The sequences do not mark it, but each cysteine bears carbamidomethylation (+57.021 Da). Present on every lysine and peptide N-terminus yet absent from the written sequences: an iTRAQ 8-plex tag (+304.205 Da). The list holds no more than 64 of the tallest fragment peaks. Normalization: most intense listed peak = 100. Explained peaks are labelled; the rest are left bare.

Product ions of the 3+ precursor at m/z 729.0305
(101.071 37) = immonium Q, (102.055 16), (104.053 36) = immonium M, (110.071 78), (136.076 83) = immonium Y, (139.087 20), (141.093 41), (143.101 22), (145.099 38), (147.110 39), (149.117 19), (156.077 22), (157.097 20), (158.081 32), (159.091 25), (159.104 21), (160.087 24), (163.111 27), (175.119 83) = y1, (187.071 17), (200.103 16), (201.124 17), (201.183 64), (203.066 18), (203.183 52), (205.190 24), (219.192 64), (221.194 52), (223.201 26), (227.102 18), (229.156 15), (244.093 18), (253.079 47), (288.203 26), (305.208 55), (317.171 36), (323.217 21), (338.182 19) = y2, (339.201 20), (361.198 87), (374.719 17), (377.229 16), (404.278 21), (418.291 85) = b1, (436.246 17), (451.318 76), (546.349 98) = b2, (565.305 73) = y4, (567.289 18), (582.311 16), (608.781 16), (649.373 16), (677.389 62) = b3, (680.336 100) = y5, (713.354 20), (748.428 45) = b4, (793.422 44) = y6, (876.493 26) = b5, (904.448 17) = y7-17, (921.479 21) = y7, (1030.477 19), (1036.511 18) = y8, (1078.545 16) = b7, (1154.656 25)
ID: LQMAQSDAN(deam)QIN(deam)NLYR
How sure: 0.95
Monoisotopic mass: 2184.0788 Da
Precursor error: -4.2 ppm
Cleavages seen: 13 of 15
Precursor neutral mass: 2184.070 Da

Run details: The sample was taken from Penaeus vannamei. The sample: material: hepatopancreas; treatment: white spot syndrome virus infection; time: 12 h post infection. Protein cleavage by trypsin. The experiment used Q Exactive HF as its mass spectrometer.